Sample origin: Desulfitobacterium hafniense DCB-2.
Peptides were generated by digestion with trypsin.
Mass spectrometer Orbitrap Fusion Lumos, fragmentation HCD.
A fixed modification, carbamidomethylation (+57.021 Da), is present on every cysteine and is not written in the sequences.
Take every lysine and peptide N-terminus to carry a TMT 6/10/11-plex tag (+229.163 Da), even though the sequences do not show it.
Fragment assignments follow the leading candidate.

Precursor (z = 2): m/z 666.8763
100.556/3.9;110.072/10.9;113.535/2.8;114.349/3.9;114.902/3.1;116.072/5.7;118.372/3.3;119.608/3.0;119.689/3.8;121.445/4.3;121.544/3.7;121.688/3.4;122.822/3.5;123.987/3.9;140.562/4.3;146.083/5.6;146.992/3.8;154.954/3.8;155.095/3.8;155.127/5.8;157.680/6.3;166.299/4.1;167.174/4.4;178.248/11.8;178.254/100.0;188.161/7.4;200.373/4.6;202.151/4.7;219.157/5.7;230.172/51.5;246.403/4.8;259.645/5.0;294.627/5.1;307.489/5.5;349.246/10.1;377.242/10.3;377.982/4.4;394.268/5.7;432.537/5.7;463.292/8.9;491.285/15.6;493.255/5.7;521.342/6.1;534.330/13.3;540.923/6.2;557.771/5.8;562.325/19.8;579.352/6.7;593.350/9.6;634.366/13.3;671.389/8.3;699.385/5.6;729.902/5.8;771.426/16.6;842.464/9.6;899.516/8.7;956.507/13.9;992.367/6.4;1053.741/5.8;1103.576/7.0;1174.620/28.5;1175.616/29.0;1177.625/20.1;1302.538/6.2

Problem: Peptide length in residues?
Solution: Number of residues: 7.

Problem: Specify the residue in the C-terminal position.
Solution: E, that is, glutamate.

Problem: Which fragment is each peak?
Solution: 634.366 is y3+, 771.426 is y4+, 842.464 is y5+, 956.507 is y6+, 377.242 is b1+, 491.285 is b2+, 562.325 is b3+, 699.385 is b4+, 593.350 is b6++, 349.246 is a1+, 463.292 is a2+, 534.330 is a3+, 671.389 is a4+, 110.072 is imm(H), 230.172 is cleaved tag

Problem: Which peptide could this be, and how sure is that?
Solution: FNAHKEE
Estimated probability: 0.95

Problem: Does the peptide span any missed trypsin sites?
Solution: The missed-cleavage count is 1, with no cut after K5.